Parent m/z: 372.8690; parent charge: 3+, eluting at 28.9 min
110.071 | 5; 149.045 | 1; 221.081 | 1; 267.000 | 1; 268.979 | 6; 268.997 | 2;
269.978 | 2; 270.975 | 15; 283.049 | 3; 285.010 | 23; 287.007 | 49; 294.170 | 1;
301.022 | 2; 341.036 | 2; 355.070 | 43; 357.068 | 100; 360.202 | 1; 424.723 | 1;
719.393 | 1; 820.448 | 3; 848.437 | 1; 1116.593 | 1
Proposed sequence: HRIPTNEHL
Assignment confidence: 90%
Elemental formula: C48H77N17O14
Calculated mass: 1115.5836 Da
Explained intensity: 6%
Taxon: Homo sapiens
Neutral mass: 1115.585 Da
Marked peaks:
110.071: immonium H
294.170: b2
360.202: b6(2+)
424.723: b7(2+)
719.393: b6
820.448: a7
848.437: b7
1116.593: precursor

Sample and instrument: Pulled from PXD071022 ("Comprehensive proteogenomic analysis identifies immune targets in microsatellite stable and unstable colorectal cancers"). The sample was sourced from Homo sapiens. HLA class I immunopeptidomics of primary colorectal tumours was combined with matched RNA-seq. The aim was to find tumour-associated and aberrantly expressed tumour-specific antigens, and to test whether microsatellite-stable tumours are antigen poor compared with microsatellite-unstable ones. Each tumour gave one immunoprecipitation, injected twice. Digestion enzyme: none used. Instrument for these spectra: Orbitrap Ascend.